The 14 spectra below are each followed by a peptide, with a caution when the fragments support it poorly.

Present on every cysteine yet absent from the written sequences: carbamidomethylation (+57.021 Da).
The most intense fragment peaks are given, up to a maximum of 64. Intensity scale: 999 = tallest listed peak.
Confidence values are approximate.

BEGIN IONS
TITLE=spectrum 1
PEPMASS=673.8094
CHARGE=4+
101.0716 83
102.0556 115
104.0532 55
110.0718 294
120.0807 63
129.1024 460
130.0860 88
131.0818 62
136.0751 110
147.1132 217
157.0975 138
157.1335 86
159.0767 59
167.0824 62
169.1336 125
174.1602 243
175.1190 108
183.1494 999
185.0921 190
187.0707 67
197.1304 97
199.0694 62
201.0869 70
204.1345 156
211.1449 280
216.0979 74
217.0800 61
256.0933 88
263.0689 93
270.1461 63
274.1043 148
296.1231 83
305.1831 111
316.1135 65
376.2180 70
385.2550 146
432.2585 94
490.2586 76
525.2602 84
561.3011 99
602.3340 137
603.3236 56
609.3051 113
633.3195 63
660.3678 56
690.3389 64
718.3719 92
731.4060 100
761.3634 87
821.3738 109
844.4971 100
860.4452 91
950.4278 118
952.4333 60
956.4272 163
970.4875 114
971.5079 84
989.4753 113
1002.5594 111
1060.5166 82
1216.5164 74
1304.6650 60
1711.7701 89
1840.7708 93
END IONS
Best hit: PLPSEGSLAEADHTAHEEMEANATGK
Confidence: 99%
PTMs: none
Share of listed intensity explained: 50%
Precursor neutral mass: 2691.208 Da
Residues the ladder does not order: P1-L2, P3-L8, E10-A15, H16-E17
Matched peaks:
- 102.06: immonium E
- 104.05: immonium M
- 110.07: immonium H
- 129.10: y(1)-H2O
- 130.09: y(1)-NH3
- 147.11: y(1)
- 183.15: a(2)
- 204.13: y(2)
- 211.14: b(2)
- 256.09: internal SEG-H2O
- 274.10: internal SEG
- 305.18: y(3)
- 316.11: internal EAD
- 376.22: y(4)
- 490.26: y(5)
- 561.30: y(6)
- 690.34: y(7)
- 821.37: y(8)
- 950.43: y(9)
- 956.43: y(18)++
- 1216.52: y(11)
- 1840.77: y(17)

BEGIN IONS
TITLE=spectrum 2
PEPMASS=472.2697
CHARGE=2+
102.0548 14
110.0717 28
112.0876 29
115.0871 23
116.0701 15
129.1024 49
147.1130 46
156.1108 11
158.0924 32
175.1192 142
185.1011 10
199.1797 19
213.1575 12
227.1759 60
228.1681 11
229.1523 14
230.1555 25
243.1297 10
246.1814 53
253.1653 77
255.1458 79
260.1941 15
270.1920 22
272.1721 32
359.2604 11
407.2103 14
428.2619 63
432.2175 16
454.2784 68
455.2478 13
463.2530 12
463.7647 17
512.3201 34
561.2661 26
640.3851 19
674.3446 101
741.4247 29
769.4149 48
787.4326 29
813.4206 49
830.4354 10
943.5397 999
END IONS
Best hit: IRIEQER
Confidence: 90%
PTMs: none
Share of listed intensity explained: 28%
Precursor neutral mass: 942.525 Da
Residues the ladder does not order: none
Matched peaks:
- 102.05: immonium E
- 112.09: immonium R-NH3
- 158.09: y(1)-NH3
- 175.12: y(1)
- 253.17: b(2)-NH3
- 270.19: b(2)
- 407.21: y(6)-NH3++
- 432.22: y(3)
- 463.76: precursor-NH3++
- 512.32: b(4)
- 561.27: y(4)
- 640.39: b(5)
- 674.34: y(5)
- 741.42: a(6)
- 769.41: b(6)
- 813.42: y(6)-NH3
- 830.44: y(6)

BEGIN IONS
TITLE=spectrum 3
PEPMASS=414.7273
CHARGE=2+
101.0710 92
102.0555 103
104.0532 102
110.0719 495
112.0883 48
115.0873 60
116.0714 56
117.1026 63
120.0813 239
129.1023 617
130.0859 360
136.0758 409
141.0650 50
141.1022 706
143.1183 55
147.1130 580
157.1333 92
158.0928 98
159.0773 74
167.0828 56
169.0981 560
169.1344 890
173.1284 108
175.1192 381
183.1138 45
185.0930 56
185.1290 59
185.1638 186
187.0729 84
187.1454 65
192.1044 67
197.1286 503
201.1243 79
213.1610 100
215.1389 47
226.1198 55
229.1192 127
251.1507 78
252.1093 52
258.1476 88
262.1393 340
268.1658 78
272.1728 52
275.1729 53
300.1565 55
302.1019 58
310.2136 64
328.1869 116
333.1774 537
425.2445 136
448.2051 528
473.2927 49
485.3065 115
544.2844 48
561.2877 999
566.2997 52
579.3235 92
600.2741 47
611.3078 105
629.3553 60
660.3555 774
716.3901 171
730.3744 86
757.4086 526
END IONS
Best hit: APVIDADK
Confidence: 99%
PTMs: none
Share of listed intensity explained: 68%
Precursor neutral mass: 827.440 Da
Residues the ladder does not order: none
Matched peaks:
- 129.10: y(1)-H2O
- 130.09: y(1)-NH3
- 141.10: a(2)
- 147.11: y(1)
- 159.08: internal DA-CO
- 169.10: b(2)
- 169.13: internal PV-CO
- 185.16: internal VI-CO
- 187.07: internal DA
- 197.13: internal PV
- 201.12: internal ID-CO
- 213.16: internal VI
- 229.12: internal ID
- 262.14: y(2)
- 268.17: b(3)
- 300.16: internal IDA
- 310.21: internal PVI
- 328.19: internal VID
- 333.18: y(3)
- 448.21: y(4)
- 561.29: y(5)
- 611.31: internal PVIDAD
- 660.36: y(6)
- 757.41: y(7)

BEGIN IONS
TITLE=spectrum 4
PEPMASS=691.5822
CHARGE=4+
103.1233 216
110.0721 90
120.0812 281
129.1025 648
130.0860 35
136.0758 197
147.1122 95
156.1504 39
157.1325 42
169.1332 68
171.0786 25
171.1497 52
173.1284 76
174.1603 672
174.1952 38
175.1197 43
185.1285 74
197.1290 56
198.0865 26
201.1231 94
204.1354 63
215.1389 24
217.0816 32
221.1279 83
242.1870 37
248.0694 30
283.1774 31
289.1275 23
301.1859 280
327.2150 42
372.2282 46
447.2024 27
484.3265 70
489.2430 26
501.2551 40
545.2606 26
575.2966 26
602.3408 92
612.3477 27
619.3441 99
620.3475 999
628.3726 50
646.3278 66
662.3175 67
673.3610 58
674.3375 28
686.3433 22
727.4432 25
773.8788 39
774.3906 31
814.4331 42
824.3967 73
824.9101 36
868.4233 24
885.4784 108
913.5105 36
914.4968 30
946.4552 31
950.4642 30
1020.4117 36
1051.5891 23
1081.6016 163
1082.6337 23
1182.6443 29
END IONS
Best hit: ISCKASGYTFTDYAM(+15.99)HWVKQAPGK selected as M+1
Confidence: 85%
PTMs: oxidation on M15
Share of listed intensity explained: 36%
Precursor neutral mass: 2762.300 Da (M+1 peak)
Residues the ladder does not order: I1-S2, C3-K4, A5-F10, D12-H16, K19-Q20
Matched peaks:
- 110.07: immonium H
- 120.08: immonium F
- 129.10: y(1)-H2O
- 130.09: y(1)-NH3
- 136.08: immonium Y
- 147.11: y(1)
- 173.13: a(2)
- 201.12: b(2)
- 204.14: y(2)
- 283.18: y(3)-H2O
- 301.19: y(3)
- 372.23: y(4)
- 447.20: internal SCKA
- 489.24: b(4)
- 628.37: y(6)
- 727.44: y(7)
- 773.88: y(13)++
- 824.40: y(14)++
- 913.51: y(8)

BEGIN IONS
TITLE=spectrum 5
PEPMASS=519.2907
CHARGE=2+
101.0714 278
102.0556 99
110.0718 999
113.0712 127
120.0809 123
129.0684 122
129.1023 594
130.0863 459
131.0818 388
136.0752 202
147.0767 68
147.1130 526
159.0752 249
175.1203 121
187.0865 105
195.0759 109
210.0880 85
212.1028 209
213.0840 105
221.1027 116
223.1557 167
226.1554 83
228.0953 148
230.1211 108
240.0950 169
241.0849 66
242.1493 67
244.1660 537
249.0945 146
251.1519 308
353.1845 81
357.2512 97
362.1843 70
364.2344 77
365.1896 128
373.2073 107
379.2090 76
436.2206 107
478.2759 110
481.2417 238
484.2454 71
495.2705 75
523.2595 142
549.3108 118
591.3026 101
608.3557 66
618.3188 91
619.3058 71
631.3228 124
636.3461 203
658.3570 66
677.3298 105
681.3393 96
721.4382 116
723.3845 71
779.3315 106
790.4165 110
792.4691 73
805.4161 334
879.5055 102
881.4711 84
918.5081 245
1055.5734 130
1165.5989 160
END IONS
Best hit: ASSANLHLPK
Confidence: 99%
PTMs: none
Share of listed intensity explained: 43%
Precursor neutral mass: 1036.567 Da
Residues the ladder does not order: A1-S2, N5-H7
Matched peaks:
- 110.07: immonium H
- 129.10: y(1)-H2O
- 130.09: y(1)-NH3
- 131.08: a(2)
- 147.11: y(1)
- 159.08: b(2)
- 226.16: y(2)-H2O
- 228.10: b(3)-H2O
- 244.17: y(2)
- 357.25: y(3)
- 364.23: internal LHL
- 478.28: internal NLHL
- 681.34: b(7)
- 721.44: y(6)
- 792.47: y(7)
- 879.51: y(8)

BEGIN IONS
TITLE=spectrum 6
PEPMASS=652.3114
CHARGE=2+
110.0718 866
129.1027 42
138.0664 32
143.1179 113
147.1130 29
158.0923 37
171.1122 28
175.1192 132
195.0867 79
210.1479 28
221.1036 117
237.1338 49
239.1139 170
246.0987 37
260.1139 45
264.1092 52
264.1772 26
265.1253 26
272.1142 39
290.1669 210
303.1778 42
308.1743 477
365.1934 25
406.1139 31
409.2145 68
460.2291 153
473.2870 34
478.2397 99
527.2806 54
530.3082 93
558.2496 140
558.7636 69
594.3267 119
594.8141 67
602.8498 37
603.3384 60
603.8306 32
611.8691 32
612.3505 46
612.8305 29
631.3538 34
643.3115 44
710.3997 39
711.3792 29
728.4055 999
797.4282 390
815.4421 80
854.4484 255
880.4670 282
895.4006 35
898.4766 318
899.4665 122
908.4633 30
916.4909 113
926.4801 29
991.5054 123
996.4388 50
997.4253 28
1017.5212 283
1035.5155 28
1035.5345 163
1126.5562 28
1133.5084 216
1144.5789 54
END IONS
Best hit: AVHTS(+79.97)PTGGLGAR
Confidence: 99%
PTMs: phosphorylation on S5
Share of listed intensity explained: 66%
Precursor neutral mass: 1302.608 Da
Residues the ladder does not order: A1-V2, G9-L10, G11-A12
Matched peaks:
- 110.07: immonium H
- 143.12: a(2)
- 158.09: y(1)-NH3
- 171.11: b(2)
- 175.12: y(1)
- 221.10: internal HT-H2O
- 237.13: internal VH
- 239.11: internal HT
- 290.17: b(3)-H2O
- 303.18: y(3)
- 308.17: b(3)
- 406.11: internal HTS(+79.97)
- 409.21: b(4)
- 473.29: y(5)
- 478.24: b(5)-H3PO4
- 530.31: y(6)
- 558.25: y(11)-H2O++
- 631.35: y(7)
- 643.31: precursor-H2O++
- 710.40: y(8)-H2O
- 711.38: y(8)-NH3
- 728.41: y(8)
- 797.43: y(9)-H3PO4
- 895.40: y(9)
- 898.48: y(10)-H3PO4
- 996.44: y(10)
- 1035.53: y(11)-H3PO4
- 1133.51: y(11)

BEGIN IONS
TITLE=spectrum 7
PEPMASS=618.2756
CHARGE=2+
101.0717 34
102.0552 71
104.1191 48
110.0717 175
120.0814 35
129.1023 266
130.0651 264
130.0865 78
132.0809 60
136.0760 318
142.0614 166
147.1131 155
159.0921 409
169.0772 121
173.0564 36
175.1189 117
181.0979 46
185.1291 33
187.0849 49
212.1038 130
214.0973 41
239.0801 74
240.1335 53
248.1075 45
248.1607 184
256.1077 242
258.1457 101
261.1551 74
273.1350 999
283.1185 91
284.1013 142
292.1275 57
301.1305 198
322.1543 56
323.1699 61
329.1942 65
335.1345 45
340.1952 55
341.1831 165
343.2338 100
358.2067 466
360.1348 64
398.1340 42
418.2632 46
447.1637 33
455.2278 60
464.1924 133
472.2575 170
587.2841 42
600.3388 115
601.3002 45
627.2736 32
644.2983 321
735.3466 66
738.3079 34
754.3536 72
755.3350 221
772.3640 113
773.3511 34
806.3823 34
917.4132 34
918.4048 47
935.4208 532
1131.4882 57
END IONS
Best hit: NWYQGDNPNK
Confidence: 99%
PTMs: none
Share of listed intensity explained: 66%
Precursor neutral mass: 1234.537 Da
Residues the ladder does not order: N1-W2
Matched peaks:
- 101.07: immonium Q
- 129.10: y(1)-H2O
- 130.09: y(1)-NH3
- 136.08: immonium Y
- 147.11: y(1)
- 159.09: immonium W
- 173.06: internal GD
- 212.10: internal NP
- 261.16: y(2)
- 273.14: a(2)
- 283.12: b(2)-H2O
- 284.10: b(2)-NH3
- 292.13: internal YQ
- 301.13: b(2)
- 340.20: y(3)-H2O
- 341.18: y(3)-NH3
- 358.21: y(3)
- 447.16: b(3)-NH3
- 455.23: y(4)-NH3
- 464.19: b(3)
- 472.26: y(4)
- 587.28: y(5)
- 627.27: y(6)-NH3
- 644.30: y(6)
- 754.35: y(7)-H2O
- 755.34: y(7)-NH3
- 772.36: y(7)
- 917.41: y(8)-H2O
- 918.40: y(8)-NH3
- 935.42: y(8)

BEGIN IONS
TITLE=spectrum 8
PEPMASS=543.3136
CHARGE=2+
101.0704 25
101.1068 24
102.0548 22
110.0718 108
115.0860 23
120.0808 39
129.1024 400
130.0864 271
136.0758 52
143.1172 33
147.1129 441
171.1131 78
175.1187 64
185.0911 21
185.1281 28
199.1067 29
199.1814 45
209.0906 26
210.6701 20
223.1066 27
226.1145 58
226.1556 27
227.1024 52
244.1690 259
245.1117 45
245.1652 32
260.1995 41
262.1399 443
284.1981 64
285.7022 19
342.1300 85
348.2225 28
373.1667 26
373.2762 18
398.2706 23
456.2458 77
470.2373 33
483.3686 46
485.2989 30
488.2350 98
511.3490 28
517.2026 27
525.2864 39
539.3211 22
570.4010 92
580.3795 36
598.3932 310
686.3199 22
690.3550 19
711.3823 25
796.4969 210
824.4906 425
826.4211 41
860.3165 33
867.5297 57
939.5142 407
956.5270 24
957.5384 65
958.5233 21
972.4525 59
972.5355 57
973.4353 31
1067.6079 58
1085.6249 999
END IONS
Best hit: LGGK(+42.05)LSPEDK
Confidence: 85%
PTMs: trimethylation on K4
Share of listed intensity explained: 72%
Precursor neutral mass: 1084.613 Da
Residues the ladder does not order: G3-S6
Matched peaks:
- 101.11: immonium K
- 102.05: immonium E
- 129.10: y(1)-H2O
- 130.09: y(1)-NH3
- 143.12: a(2)
- 147.11: y(1)
- 171.11: b(2)
- 185.09: internal SP
- 199.11: internal PE-CO
- 209.09: internal PE-H2O
- 227.10: internal PE
- 245.11: y(2)-NH3
- 262.14: y(2)
- 342.13: internal PED
- 348.22: b(7)++
- 488.24: y(4)
- 570.40: a(6)
- 580.38: b(6)-H2O
- 598.39: b(6)
- 796.50: a(8)
- 824.49: b(8)
- 939.51: b(9)
- 972.54: y(9)
- 1085.62: precursor

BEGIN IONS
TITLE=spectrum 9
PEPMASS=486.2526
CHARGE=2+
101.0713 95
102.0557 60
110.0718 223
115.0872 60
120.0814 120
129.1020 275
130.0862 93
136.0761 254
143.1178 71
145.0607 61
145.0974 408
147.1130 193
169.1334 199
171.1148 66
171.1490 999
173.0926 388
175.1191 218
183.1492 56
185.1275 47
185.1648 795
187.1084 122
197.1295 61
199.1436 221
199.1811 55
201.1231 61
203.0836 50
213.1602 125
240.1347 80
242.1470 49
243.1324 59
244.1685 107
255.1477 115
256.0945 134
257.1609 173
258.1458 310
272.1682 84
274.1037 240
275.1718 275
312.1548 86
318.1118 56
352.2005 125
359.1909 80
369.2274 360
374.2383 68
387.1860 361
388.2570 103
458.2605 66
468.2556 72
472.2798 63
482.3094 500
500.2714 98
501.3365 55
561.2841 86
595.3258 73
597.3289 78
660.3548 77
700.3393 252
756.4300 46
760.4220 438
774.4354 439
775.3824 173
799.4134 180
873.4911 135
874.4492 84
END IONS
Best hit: PVDVSAMPR
Confidence: 80%
Precursor neutral mass: 970.491 Da
Matched peaks:
- 169.13: a(2)
- 175.12: y(1)
- 197.13: b(2)
- 255.15: y(2)-NH3
- 272.17: y(2)
- 312.15: b(3)
- 561.28: y(5)
- 660.35: y(6)
- 700.34: b(7)
- 775.38: y(7)
- 874.45: y(8)

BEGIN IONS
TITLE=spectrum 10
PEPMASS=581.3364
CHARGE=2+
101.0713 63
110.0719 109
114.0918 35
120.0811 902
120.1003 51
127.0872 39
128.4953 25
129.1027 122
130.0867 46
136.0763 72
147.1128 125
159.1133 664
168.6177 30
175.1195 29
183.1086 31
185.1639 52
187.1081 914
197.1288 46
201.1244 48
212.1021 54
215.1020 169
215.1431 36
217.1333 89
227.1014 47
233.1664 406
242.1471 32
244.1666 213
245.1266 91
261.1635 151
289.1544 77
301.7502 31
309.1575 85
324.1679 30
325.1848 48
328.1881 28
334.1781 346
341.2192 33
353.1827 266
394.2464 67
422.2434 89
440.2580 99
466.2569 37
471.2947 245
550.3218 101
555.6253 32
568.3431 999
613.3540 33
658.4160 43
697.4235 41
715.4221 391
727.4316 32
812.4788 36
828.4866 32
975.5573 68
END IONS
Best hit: SVFIFPPNIK
Confidence: 99%
PTMs: none
Share of listed intensity explained: 67%
Precursor neutral mass: 1160.658 Da
Residues the ladder does not order: S1-V2, P7-I9
Matched peaks:
- 120.08: immonium F
- 129.10: y(1)-H2O
- 130.09: y(1)-NH3
- 147.11: y(1)
- 159.11: a(2)
- 187.11: b(2)
- 212.10: internal PN
- 217.13: internal FP-CO
- 245.13: internal FP
- 309.16: internal PPN
- 325.18: internal PNI
- 334.18: b(3)
- 422.24: internal PPNI
- 471.29: y(4)
- 568.34: y(5)
- 715.42: y(6)
- 828.49: y(7)
- 975.56: y(8)

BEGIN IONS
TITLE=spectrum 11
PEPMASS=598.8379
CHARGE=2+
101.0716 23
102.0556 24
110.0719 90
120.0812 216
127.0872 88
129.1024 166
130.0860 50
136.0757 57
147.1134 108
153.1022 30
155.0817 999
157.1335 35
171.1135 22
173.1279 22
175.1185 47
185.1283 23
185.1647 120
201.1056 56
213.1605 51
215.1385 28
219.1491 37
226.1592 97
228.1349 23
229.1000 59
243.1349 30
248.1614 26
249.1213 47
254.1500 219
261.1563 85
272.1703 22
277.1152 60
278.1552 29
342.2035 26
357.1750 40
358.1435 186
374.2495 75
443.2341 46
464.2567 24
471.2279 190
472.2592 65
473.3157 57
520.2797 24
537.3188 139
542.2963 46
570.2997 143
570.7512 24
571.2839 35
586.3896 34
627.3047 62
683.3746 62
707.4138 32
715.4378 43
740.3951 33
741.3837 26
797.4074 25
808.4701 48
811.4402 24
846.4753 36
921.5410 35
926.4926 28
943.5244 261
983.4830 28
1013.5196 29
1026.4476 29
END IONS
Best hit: PGVPMEIVLNK
Confidence: 99%
PTMs: none
Share of listed intensity explained: 66%
Precursor neutral mass: 1195.661 Da
Residues the ladder does not order: P1-G2, V8-L9
Matched peaks:
- 102.06: immonium E
- 127.09: a(2)
- 129.10: y(1)-H2O
- 130.09: y(1)-NH3
- 147.11: y(1)
- 155.08: b(2)
- 185.16: internal IV-CO
- 201.11: internal PM-CO
- 213.16: internal IV
- 215.14: internal EI-CO
- 226.16: a(3)
- 228.13: internal LN
- 229.10: internal PM
- 243.13: internal EI
- 254.15: b(3)
- 261.16: y(2)
- 342.20: internal EIV
- 358.14: internal PME
- 471.23: internal PMEI
- 472.26: y(8)++
- 473.32: y(4)
- 570.30: internal PMEIV
- 586.39: y(5)
- 715.44: y(6)
- 846.48: y(7)
- 926.49: y(8)-NH3
- 943.52: y(8)

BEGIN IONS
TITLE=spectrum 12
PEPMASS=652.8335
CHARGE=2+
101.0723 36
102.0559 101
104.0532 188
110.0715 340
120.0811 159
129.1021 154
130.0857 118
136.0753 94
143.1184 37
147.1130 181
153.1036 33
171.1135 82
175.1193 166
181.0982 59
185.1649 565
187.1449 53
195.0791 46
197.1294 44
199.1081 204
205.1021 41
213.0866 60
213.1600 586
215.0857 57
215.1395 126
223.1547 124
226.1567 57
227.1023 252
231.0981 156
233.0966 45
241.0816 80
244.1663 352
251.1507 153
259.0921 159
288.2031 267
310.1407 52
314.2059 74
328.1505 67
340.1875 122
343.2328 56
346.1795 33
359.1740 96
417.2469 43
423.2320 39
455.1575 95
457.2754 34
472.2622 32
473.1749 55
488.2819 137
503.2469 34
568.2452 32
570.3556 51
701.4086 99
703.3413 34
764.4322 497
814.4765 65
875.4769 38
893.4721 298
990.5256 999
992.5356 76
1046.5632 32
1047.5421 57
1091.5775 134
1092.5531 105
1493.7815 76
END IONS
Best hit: EEMTLMLNVPK
Confidence: 99%
PTMs: none
Share of listed intensity explained: 22%
Precursor neutral mass: 1303.652 Da
Residues the ladder does not order: M3-T4
Matched peaks:
- 102.06: a(1)
- 104.05: immonium M
- 129.10: y(1)-H2O
- 130.09: y(1)-NH3
- 147.11: y(1)
- 231.10: a(2)
- 241.08: b(2)-H2O
- 244.17: y(2)
- 259.09: b(2)
- 343.23: y(3)
- 457.28: y(4)
- 473.17: b(4)-H2O
- 570.36: y(5)
- 701.41: y(6)
- 814.48: y(7)
- 1046.56: y(9)

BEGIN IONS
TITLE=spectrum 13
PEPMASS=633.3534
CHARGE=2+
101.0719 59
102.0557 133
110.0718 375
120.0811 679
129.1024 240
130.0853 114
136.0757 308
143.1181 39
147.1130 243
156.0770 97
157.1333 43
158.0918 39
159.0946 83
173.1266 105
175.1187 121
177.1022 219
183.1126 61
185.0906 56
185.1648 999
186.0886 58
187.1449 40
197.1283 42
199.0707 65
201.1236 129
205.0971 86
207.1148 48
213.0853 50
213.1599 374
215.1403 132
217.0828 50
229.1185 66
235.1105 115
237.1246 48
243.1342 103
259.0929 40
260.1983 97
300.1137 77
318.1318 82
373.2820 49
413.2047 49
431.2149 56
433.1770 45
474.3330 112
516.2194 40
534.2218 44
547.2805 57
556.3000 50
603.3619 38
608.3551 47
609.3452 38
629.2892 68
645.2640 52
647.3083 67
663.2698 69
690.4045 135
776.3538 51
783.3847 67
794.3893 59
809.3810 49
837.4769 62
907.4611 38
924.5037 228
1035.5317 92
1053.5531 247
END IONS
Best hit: VLESFSETLLK
Confidence: 99%
PTMs: none
Share of listed intensity explained: 60%
Precursor neutral mass: 1264.692 Da
Residues the ladder does not order: V1-L2
Matched peaks:
- 102.06: immonium E
- 120.08: immonium F
- 129.10: y(1)-H2O
- 130.09: y(1)-NH3
- 147.11: y(1)
- 185.16: a(2)
- 187.14: internal TL-CO
- 197.13: internal TL-H2O
- 199.07: internal ES-H2O
- 207.11: internal SF-CO
- 213.16: b(2)
- 215.14: internal TL
- 217.08: internal ES
- 235.11: internal SF
- 243.13: internal LE
- 260.20: y(2)
- 318.13: internal SET
- 373.28: y(3)
- 431.21: internal SETL
- 474.33: y(4)
- 603.36: y(5)
- 690.40: y(6)
- 837.48: y(7)
- 924.50: y(8)
- 1035.53: y(9)-H2O
- 1053.55: y(9)

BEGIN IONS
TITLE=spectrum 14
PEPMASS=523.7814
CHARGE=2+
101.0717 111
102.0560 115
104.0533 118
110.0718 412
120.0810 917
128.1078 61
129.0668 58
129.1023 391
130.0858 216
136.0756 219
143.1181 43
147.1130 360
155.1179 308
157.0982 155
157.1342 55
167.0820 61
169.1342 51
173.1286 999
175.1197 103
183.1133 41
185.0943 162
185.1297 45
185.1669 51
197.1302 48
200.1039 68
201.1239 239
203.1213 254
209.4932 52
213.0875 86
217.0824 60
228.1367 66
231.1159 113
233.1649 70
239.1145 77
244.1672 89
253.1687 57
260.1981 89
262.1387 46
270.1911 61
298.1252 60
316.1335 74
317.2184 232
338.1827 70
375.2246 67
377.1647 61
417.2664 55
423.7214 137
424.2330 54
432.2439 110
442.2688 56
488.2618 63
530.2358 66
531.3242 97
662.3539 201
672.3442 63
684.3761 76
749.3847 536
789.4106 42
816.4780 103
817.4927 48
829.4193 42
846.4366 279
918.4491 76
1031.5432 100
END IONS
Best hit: SIPSMVDGLK
Confidence: 99%
PTMs: none
Share of listed intensity explained: 44%
Precursor neutral mass: 1045.548 Da
Residues the ladder does not order: S1-I2, M5-V6
Matched peaks:
- 104.05: immonium M
- 129.10: y(1)-H2O
- 130.09: y(1)-NH3
- 147.11: y(1)
- 173.13: a(2)
- 183.11: b(2)-H2O
- 201.12: b(2)
- 260.20: y(2)
- 316.13: internal PSM
- 317.22: y(3)
- 423.72: y(8)++
- 432.24: y(4)
- 662.35: y(6)
- 749.38: y(7)
- 829.42: y(8)-NH3
- 846.44: y(8)

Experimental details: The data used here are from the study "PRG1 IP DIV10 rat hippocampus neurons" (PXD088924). Sample origin: Rattus norvegicus. Endogenous PRG1 (PLPPR4) was immunoprecipitated from primary rat hippocampal neurons at 10 days in vitro to find co-purifying proteins. Four acquisitions compare anti-PRG1 with mouse IgG isotype control immunoprecipitations, each with and without added CaCl2. enzyme=trypsin. MS used: Q Exactive HF-X. Fragments with a clear isotope pattern were recalculated as singly charged ions.